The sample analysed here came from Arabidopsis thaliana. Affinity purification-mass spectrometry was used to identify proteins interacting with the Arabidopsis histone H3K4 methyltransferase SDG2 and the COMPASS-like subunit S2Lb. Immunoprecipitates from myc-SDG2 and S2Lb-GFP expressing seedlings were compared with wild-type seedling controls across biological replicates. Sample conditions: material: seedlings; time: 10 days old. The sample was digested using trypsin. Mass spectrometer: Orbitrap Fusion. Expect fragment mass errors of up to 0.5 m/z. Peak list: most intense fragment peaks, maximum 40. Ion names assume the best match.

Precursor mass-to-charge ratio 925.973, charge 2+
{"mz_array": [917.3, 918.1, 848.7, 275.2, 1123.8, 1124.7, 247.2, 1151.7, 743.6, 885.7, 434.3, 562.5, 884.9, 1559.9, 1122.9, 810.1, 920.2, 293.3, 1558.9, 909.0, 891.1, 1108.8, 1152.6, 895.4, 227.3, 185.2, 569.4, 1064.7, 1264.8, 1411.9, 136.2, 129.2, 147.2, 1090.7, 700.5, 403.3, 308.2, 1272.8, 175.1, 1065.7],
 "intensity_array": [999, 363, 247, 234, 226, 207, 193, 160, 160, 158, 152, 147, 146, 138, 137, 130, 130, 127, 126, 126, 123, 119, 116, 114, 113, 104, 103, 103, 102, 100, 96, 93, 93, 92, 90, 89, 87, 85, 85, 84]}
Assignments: 147.2 is y1; 434.3 is y4; 743.6 is y7; 1064.7 is y10; 1151.7 is y11; 1264.8 is y12; 1411.9 is y13; 1558.9 is y14; 848.7 is y15²⁺; 293.3 is b2; 700.5 is b5; 129.2 is y1-H2O; 275.2 is b2-H2O; 569.4 is b4-H2O; 1090.7 is b9-H2O; 917.3 is parent-H2O²⁺; 136.2 is immonium Y; 1065.7 is y10 isotope; 1152.6 is y11 isotope; 1559.9 is y14 isotope
Best hit: [+42.0106]-IHFM[+15.9949]LSSYAPVISAEK 80%